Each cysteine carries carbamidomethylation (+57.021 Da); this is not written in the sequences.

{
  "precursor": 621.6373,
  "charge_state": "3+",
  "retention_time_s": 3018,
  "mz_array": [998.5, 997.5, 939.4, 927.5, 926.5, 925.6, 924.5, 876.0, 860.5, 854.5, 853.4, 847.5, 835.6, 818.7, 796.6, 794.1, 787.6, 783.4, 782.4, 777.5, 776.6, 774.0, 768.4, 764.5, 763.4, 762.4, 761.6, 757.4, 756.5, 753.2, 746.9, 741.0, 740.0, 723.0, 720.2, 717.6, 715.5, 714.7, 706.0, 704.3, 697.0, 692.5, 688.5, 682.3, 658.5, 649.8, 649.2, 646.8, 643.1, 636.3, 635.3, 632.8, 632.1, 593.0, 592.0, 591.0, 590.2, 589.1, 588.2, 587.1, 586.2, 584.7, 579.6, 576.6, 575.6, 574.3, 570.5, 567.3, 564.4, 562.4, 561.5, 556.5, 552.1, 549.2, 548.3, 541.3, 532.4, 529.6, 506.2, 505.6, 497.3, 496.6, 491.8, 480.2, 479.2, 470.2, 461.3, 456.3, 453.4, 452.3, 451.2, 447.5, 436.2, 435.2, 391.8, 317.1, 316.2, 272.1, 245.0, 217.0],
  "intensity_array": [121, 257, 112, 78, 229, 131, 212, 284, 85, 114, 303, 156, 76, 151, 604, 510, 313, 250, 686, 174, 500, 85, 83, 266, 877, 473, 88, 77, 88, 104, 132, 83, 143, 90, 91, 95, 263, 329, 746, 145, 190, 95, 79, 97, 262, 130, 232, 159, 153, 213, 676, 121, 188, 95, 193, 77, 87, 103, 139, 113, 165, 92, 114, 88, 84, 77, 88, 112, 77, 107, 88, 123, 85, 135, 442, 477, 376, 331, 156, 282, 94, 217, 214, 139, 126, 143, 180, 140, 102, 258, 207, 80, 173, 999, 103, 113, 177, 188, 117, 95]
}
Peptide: ASPHSSGESVAAFSLYPR (prob. 0.99)
PTMs: none
Molecular formula: C82H123N23O27
Error: -3.1 ppm
Explained intensity: 40%
Protein: Potassium/sodium hyperpolarization-activated cyclic nucleotide-gated channel 4 (Hcn4, O70507)
Order not fixed by the main ion series: A1-S5, S6-E8, S9-V10, P17-R18
Fragment ions:
ion	m/z
y3	435.2
b15-H2O²⁺	706.0
y6	782.4
y5	635.3
b16²⁺	796.6
b12²⁺	541.3
y4	548.3
b12-H2O²⁺	532.4
b15²⁺	714.7
b16-H2O²⁺	787.6
y7	853.4
b14²⁺	658.5
y6 13C	783.4
y5 13C	636.3
y8	924.5
y2	272.1
y3 13C	436.2
b10²⁺	470.2
b5	480.2
y8 13C	925.6
y7 13C	854.5
b10	939.4
b8	753.2
y13²⁺	692.5
y7-H2O	835.6

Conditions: The study covers Mus musculus and Rattus norvegicus. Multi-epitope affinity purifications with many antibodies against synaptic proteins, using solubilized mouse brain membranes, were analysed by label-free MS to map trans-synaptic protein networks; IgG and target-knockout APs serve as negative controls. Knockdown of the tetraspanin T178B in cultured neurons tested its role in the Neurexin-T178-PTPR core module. Sample conditions: material: brain membrane fraction; treatment: affinity purification with anti-NRX1A; method: Orbitrap Elite, CID top10. Proteins were digested with trypsin. The peptide ions were fragmented by CID. Fragment tolerance: 0.5 m/z.